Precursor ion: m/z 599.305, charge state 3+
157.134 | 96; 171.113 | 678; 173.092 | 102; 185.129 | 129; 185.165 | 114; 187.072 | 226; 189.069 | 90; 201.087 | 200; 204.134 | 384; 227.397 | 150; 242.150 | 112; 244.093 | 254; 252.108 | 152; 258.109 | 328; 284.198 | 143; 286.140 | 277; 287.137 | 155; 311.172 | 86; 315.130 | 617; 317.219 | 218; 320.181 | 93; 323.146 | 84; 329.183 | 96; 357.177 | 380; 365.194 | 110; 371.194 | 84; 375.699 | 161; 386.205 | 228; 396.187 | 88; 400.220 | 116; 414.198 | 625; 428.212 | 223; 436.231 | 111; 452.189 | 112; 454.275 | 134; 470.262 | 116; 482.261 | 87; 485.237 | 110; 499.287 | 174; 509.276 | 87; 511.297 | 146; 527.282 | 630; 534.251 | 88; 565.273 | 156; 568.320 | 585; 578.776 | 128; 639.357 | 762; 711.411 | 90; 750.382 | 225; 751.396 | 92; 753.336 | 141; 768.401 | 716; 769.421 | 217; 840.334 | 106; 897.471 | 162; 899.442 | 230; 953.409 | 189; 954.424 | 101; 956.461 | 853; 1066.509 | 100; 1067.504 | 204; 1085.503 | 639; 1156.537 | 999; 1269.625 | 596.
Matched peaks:
ion	m/z
y2	204.134
y3	317.219
y4	454.275
y5	511.297
y6	568.320
y7	639.357
y7^2+	320.181
y8	768.401
y9	899.442
y10	956.461
y11	1085.503
y12	1156.537
y12^2+	578.776
y13	1269.625
b2	171.113
b3	242.150
b4	357.177
b5	428.212
b6	527.282
b8	711.411
b10	897.471
y8-18	750.382
y8-18^2+	375.699
y11-18	1067.504
y11-18^2+	534.251
b6-18	509.276
a4	329.183
a5	400.220
a6	499.287
int IA-28	157.134
int AE-28	173.092
int IA	185.129
int AD	187.072
int GM	189.069
int AE	201.087
int GAD	244.093
int GGH	252.108
int ADA	258.109
int AVI	284.198
int DAV	286.140
int GADA	315.130
int AGGH	323.146
int GGHI	365.194
int IAEG	371.194
Call: IGADAVIAEGMEAGGHIGK [very high]
Mods: none
Theoretical neutral mass: 1794.8934 Da
Matched intensity: 81%
Cleavages seen: 16 of 18
Taxon: Streptococcus pneumoniae

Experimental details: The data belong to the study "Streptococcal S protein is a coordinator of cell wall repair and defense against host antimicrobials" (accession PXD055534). Sample species: Streptococcus pneumoniae D39. The sample: strain: D39; material: cell lysate; medium: C+Y medium; time: exponential phase (OD600 0.2); extract: GFP-Trap pull-down. Cleavage enzyme: trypsin. Mass spectrometer: Orbitrap Exploris 480.